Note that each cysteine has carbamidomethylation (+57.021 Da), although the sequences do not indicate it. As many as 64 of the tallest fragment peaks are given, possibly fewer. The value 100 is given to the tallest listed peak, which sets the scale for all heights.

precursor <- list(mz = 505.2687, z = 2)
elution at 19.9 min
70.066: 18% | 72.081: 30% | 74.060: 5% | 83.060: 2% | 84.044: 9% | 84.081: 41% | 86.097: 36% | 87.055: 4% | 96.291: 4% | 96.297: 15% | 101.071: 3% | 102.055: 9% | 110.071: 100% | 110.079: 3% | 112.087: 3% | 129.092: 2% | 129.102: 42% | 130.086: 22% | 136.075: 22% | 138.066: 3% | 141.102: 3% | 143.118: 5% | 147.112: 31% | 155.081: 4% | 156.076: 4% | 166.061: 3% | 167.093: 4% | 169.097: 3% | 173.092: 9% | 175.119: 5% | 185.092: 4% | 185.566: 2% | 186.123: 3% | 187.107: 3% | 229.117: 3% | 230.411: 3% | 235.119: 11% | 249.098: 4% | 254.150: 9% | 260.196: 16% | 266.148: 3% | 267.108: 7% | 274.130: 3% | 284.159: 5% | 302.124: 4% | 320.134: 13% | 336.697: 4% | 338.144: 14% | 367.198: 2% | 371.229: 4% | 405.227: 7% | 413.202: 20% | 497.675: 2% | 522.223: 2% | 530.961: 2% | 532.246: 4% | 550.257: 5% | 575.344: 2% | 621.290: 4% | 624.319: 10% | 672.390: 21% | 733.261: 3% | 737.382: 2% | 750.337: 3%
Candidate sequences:
- AEHPSVEIK [99%]
Modifications: none; Calculated mass: 1008.5240 Da; Mass error: -1.2 ppm; Explained intensity: 77%; Order taken from the database: A1-E2
Explained peaks:
70.066: 18% "immonium P" | 72.081: 30% "immonium V" | 74.060: 5% "?" | 83.060: 2% "?" | 84.044: 9% "immonium E-H2O" | 84.081: 41% "immonium K-NH3" | 86.097: 36% "immonium L/I" | 87.055: 4% "?" | 96.291: 4% "?" | 96.297: 15% "?" | 101.071: 3% "?" | 102.055: 9% "immonium E" | 110.071: 100% "immonium H" | 110.079: 3% "?" | 112.087: 3% "?" | 129.092: 2% "?" | 129.102: 42% "y1-H2O" | 130.086: 22% "y1-NH3" | 136.075: 22% "?" | 138.066: 3% "?" | 141.102: 3% "?" | 143.118: 5% "?" | 147.112: 31% "y1" | 155.081: 4% "?" | 156.076: 4% "?" | 166.061: 3% "?" | 167.093: 4% "?" | 169.097: 3% "int SV-H2O" | 173.092: 9% "a2" | 175.119: 5% "?" | 185.092: 4% "int PS" | 185.566: 2% "?" | 186.123: 3% "?" | 187.107: 3% "int SV" | 229.117: 3% "int VE" | 230.411: 3% "?" | 235.119: 11% "int HP" | 249.098: 4% "int EH-H2O" | 254.150: 9% "?" | 260.196: 16% "y2" | 266.148: 3% "int PSV-H2O" | 267.108: 7% "int EH" | 274.130: 3% "?" | 284.159: 5% "int PSV" | 302.124: 4% "?" | 320.134: 13% "b3-H2O" | 336.697: 4% "y6 2+" | 338.144: 14% "b3" | 367.198: 2% "?" | 371.229: 4% "y3-H2O" | 405.227: 7% "y7 2+" | 413.202: 20% "int PSVE" | 497.675: 2% "?" | 522.223: 2% "b5" | 530.961: 2% "?" | 532.246: 4% "?" | 550.257: 5% "?" | 575.344: 2% "y5" | 621.290: 4% "b6" | 624.319: 10% "?" | 672.390: 21% "y6" | 733.261: 3% "?" | 737.382: 2% "?" | 750.337: 3% "b7"

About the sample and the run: Species: Escherichia coli. Digestion enzyme: trypsin. The peptide ions were fragmented by HCD; the mass spectrometer was Q Exactive.